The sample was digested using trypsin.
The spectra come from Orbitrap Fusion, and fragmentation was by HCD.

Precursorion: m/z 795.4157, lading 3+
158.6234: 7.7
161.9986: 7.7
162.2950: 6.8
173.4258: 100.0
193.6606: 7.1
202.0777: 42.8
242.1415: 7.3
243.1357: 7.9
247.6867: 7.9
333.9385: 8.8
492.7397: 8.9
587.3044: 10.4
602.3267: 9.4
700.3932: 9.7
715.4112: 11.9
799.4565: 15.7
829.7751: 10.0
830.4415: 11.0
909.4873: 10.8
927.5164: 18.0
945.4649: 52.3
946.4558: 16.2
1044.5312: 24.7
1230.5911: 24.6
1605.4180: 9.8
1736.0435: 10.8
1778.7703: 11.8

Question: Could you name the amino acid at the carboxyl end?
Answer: Arginine, R.

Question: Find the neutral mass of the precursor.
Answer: Subtract 1.00728 from the m/z and multiply the result by 3: 2383.225 Da.

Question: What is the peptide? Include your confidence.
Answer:
  KLETDLVQVQGEVDDIVQEAR, probability 99%

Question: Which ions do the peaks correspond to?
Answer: 602.3267 (y5+); 715.4112 (y6+); 830.4415 (y7+); 945.4649 (y8+); 1044.5312 (y9+); 1230.5911 (y11+); 587.3044 (b5+); 700.3932 (b6+); 799.4565 (b7+); 927.5164 (b8+); 243.1357 (int LE)

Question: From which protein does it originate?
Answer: Myosin heavy chain, fast skeletal muscle-like (LOC106593196, A0ABM3E517, Salmo salar), residues 1733 to 1753 (not unique: other genes encoding it, 27).

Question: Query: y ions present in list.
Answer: y5, y6, y7, y8, y9 and y11.

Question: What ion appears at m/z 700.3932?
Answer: m/z 700.3932 corresponds to b6+, i.e. the first 6 residues (KLETDL), charge 1+.